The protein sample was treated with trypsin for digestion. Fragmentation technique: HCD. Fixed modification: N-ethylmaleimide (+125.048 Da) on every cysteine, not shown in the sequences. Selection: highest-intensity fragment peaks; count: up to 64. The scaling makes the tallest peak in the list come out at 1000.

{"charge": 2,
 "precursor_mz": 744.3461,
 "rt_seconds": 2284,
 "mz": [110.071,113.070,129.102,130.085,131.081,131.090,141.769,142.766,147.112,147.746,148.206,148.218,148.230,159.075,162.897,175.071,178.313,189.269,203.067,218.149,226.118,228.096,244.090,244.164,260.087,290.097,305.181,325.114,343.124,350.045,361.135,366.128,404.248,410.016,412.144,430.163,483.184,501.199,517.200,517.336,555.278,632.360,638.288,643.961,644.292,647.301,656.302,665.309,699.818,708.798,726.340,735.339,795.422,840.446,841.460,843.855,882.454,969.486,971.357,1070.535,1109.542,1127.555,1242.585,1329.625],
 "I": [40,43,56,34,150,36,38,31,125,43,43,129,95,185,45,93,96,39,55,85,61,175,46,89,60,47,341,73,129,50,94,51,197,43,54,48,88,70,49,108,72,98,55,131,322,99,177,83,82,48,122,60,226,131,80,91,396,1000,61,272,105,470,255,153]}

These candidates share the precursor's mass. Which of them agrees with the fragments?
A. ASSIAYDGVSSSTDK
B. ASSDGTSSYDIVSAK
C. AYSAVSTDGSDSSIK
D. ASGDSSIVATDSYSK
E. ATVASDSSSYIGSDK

The answer is B. Matched b and y fragment ions: 5 for A, 17 for B, 1 for C, 5 for D and 1 for E.

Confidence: firm, 99%
Fragment annotation:
y1	147.112
y2	218.149
y3	305.181
y4	404.248
y5	517.336
y6	632.360
y7	795.422
y8	882.454
y9	969.486
y10	1070.535
y11	1127.555
y12	1242.585
y13	1329.625
y13^2	665.309
b2	159.075
b4	361.135
b10	971.357
y1-H2O	129.102
y1-NH3	130.085
y11-H2O	1109.542
y11-H2O^2	555.278
y13-H2O^2	656.302
y14-H2O^2	699.818
b3-H2O	228.096
b4-H2O	343.124
a2	131.081
precursor-H2O^2	735.339
SS internal	175.071
SD internal	203.067
SDG internal	260.087
SSD internal	290.097
SYD internal	366.128